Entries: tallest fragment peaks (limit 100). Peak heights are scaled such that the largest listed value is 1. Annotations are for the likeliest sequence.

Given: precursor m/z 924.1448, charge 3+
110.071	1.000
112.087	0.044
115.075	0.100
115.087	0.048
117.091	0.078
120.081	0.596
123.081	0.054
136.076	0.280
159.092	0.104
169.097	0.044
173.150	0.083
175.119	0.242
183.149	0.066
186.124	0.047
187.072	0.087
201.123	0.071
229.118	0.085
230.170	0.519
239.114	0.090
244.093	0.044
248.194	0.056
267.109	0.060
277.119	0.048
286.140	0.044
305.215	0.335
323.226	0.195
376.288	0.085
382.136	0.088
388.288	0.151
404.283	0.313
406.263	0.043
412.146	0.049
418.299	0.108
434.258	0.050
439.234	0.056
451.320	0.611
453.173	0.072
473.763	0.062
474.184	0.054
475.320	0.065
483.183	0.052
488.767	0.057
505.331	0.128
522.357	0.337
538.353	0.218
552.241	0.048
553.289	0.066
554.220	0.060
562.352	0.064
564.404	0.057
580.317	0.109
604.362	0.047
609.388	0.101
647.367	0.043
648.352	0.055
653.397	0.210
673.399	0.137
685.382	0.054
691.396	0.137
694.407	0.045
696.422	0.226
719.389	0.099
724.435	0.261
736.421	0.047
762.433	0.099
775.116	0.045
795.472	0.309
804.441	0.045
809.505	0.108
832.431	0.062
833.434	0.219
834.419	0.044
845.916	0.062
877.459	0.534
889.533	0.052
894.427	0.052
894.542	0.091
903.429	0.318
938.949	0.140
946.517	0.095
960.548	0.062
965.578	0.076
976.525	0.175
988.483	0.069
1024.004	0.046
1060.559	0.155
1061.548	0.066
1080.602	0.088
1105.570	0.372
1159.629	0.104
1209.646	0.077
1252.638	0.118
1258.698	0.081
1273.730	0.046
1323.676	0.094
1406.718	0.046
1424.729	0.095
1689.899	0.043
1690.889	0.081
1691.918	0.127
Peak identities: 110.071 is imm(H), 451.320 is y1, 120.081 is imm(F), 877.459 is b6, 1105.570 is b8, 522.357 is y2, 305.215 is cleaved tag, 903.429 is b14^2+, 404.283 is b1, 795.472 is y5, 724.435 is y4, 833.434 is y13^2+, 653.397 is y3, 976.525 is b7, 938.949 is b15^2+, 691.396 is b4, 505.331 is b2, 1252.638 is b9, 762.433 is b5, 1424.729 is b11, 1323.676 is b10, 894.542 is y6, 239.114 is int(TH), 382.136 is int(HED), 1080.602 is y8, 187.072 is int(GE), 376.288 is a1, 229.118 is int(VE), 1209.646 is y9, 965.578 is y7, 453.173 is int(HEDA), 201.123 is int(VE-CO), 988.483 is b16^2+, 562.352 is b3, 845.916 is b13^2+, 267.109 is int(HE), 483.183 is int(THED), 894.427 is b14-H2O^2+, 277.119 is int(EF), 1024.004 is b17^2+, 1406.718 is b11-H2O, 286.140 is int(ADV)
Candidates, best first: {"[TMTpro]-VTGEADVEFATHEDAVAAMAK[TMTpro]": 0.99}
Theoretical neutral mass: 2769.4140 Da
Backbone bonds with an ion: 20 of 20
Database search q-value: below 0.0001
Species: Homo sapiens
Order not fixed by the main ion series: none

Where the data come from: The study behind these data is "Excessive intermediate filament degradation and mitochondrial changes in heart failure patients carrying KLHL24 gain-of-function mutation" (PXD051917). The analysed material came from Homo sapiens. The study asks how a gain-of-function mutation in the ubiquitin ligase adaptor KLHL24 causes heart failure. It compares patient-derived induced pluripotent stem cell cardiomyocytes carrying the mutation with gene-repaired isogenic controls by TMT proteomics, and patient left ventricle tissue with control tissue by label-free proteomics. Proteolysis was carried out with trypsin. Run on Orbitrap Exploris 480, fragmented with HCD.